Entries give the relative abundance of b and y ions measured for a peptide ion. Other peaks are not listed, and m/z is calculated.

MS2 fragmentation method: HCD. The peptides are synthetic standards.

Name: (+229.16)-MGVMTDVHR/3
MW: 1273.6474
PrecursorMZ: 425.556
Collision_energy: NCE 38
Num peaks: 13
156.59 7 y2++
175.12 45 y1+
206.13 3 y3++
312.18 27 y2+
361.21 23 b1+
411.25 41 y3+
418.23 100 b2+
517.30 67 b3+
526.27 25 y4+
627.32 25 y5+
648.34 8 b4+
758.36 3 y6+
864.42 2 b6+

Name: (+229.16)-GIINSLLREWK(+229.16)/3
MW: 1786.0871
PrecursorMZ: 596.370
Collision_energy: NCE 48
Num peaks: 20
287.19 68 b1+
376.28 75 y1+
400.28 100 b2+
424.25 4 y4++
480.80 2 y5++
513.36 59 b3+
537.34 1 y6++
548.86 8 b8++
562.36 48 y2+
580.85 3 y7++
613.38 3 b9++
627.40 67 b4+
637.87 3 y8++
691.40 27 y3+
694.42 5 y9++
714.43 57 b5+
827.52 20 b6+
940.60 8 b7+
960.58 2 y5+
1274.74 6 y8+

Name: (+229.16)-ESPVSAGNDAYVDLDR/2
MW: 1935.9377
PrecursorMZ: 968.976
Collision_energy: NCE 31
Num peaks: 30
175.12 79 y1+
290.15 4 y2+
359.21 62 b1+
403.23 96 y3+
446.24 77 b2+
518.26 13 y4+
617.33 8 y5+
642.37 36 b4+
729.40 17 b5+
746.36 7 y14++
780.39 7 y6+
789.87 3 y15++
800.44 21 b6+
851.43 100 y7+
857.46 7 b7+
966.45 8 y8+
971.50 8 b8+
1080.50 3 y9+
1086.53 80 b9+
1137.52 31 y10+
1157.56 19 b10+
1208.55 15 y11+
1295.59 34 y12+
1320.63 16 b11+
1394.65 3 y13+
1419.70 13 b12+
1491.71 60 y14+
1534.72 48 b13+
1578.74 41 y15+
1762.83 38 b15+

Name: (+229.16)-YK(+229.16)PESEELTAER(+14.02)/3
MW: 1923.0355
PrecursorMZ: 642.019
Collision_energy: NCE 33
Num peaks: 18
189.13 100 y1+
375.75 98 b2++
393.23 24 b1+
488.80 80 b4++
490.26 13 y4+
532.31 25 b5++
596.83 41 b6++
603.35 26 y5+
661.36 83 b7++
717.90 48 b8++
732.39 18 y6+
766.41 46 y11++
768.42 53 b9++
803.94 39 b10++
861.43 11 y7+
868.46 94 b11++
948.46 42 y8+
1174.56 64 y10+

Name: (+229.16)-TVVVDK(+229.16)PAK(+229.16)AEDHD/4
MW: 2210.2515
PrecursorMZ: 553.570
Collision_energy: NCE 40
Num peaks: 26
134.04 2 y1+
271.10 33 y2+
331.22 14 b1+
386.13 11 y3+
430.29 29 b2+
490.28 10 y9+++
515.17 2 y4+
528.62 1 y10+++
529.35 29 b3+
542.69 11 b9+++
550.86 26 b6++
556.28 6 y8++
561.64 1 y11+++
566.37 8 b10+++
586.21 4 y5+
609.38 23 b11+++
627.69 1 y13+++
628.42 8 b4+
634.90 3 b8++
647.73 100 b12+++
734.91 6 y9++
743.45 33 b5+
792.43 3 y10++
841.96 3 y11++
891.49 3 y12++
941.03 1 y13++

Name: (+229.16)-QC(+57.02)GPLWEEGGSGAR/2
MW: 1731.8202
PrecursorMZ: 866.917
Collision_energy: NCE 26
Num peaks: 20
175.12 56 y1+
303.18 7 y3+
358.23 100 b1+
504.25 70 y6+
518.26 60 b2+
575.28 39 b3+
633.30 51 y7+
762.34 28 y8+
785.42 50 b5+
948.42 27 y9+
971.50 32 b6+
1100.54 63 b7+
1158.55 30 y11+
1215.58 48 y12+
1229.58 62 b8+
1343.63 10 b10+
1375.61 78 y13+
1430.66 8 b11+
1487.68 12 b12+
1558.72 25 b13+

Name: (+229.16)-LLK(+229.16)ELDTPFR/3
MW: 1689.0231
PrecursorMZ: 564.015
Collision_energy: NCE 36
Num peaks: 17
175.12 23 y1+
343.25 9 b1+
407.30 6 b3++
419.24 6 y3+
456.34 4 b2+
471.82 16 b4++
520.29 61 y4+
528.37 7 b5++
585.88 100 b6++
617.85 4 y8++
635.31 3 y5+
636.40 27 b7++
674.40 10 y9++
684.93 3 b8++
748.40 4 y6+
758.46 12 b9++
877.44 3 y7+

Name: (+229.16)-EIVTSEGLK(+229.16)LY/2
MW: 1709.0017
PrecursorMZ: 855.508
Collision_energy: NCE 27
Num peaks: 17
359.21 22 b1+
472.30 27 b2+
571.37 31 b3+
652.42 12 y3+
672.41 14 b4+
708.43 74 b9++
759.45 7 b5+
764.97 100 b10++
822.53 23 y5+
888.49 20 b6+
945.51 8 b7+
951.57 12 y6+
1038.60 18 y7+
1058.59 11 b8+
1139.65 40 y8+
1238.72 30 y9+
1351.80 23 y10+

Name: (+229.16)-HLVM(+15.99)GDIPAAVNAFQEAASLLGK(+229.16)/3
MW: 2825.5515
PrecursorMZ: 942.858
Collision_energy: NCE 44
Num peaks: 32
240.66 2 b2++
290.19 6 b3++
363.71 17 b4++
367.23 62 b1+
376.28 31 y1+
392.22 6 b5++
433.30 100 y2+
449.74 87 b6++
480.31 64 b2+
506.28 25 b7++
546.38 56 y3+
554.80 12 b8++
579.38 55 b3+
590.32 9 b9++
625.84 6 b10++
659.47 19 y4+
675.38 1 b11++
726.42 8 b4+
746.50 27 y5+
767.92 3 b13++
783.44 3 b5+
817.53 17 y6+
888.57 12 y7+
898.47 94 b6+
1011.55 64 b7+
1017.61 7 y8+
1108.60 2 b8+
1145.67 2 y9+
1179.64 6 b9+
1250.68 8 b10+
1349.74 2 b11+
1463.79 1 b12+

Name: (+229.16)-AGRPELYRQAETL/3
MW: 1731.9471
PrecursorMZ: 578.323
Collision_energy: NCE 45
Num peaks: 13
132.10 77 y1+
233.15 78 y2+
257.67 89 b3++
301.21 89 b1+
358.23 69 b2+
370.72 92 b5++
427.26 58 b6++
508.79 61 b7++
586.84 100 b8++
717.39 17 y6+
880.45 41 y7+
993.54 25 y8+
1219.63 28 y10+

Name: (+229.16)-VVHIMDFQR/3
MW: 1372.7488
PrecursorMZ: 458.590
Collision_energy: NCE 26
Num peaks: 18
175.12 6 y1+
283.19 82 b3++
303.18 2 y2+
329.24 7 b1+
339.73 27 b4++
405.20 5 y6++
405.25 4 b5++
428.31 49 b2+
450.25 24 y3+
462.76 17 b6++
473.73 4 y7++
536.30 1 b7++
565.27 42 y4+
565.37 80 b3+
600.33 2 b8++
678.45 3 b4+
696.31 100 y5+
809.40 28 y6+

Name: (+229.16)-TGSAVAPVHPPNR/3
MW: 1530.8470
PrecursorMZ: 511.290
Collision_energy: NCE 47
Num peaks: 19
175.12 18 y1+
242.14 7 y4++
289.16 3 y2+
310.67 3 y5++
331.22 7 b1+
386.21 26 y3+
388.24 8 b2+
475.27 50 b3+
483.27 76 y4+
529.30 3 y10++
546.31 100 b4+
620.33 10 y5+
645.38 59 b5+
716.41 38 b6+
719.39 4 y6+
813.47 3 b7+
816.45 7 y7+
887.48 2 y8+
912.54 2 b8+

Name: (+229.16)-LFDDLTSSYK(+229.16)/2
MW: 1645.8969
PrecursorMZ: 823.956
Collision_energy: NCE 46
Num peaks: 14
343.25 70 b1+
376.28 41 y1+
490.32 18 b2+
539.34 18 y2+
605.35 48 b3+
626.37 14 y3+
713.40 13 y4+
720.38 100 b4+
814.45 8 y5+
833.46 12 b5+
927.53 4 y6+
934.51 4 b6+
1021.54 2 b7+
1042.56 2 y7+

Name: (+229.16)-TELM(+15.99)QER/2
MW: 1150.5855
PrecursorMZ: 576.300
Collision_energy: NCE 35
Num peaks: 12
175.12 100 y1+
304.16 6 y2+
331.22 19 b1+
432.22 6 y3+
460.26 63 b2+
573.34 68 b3+
579.26 1 y4+
692.34 4 y5+
720.38 15 b4+
821.38 3 y6+
848.44 8 b5+
977.48 9 b6+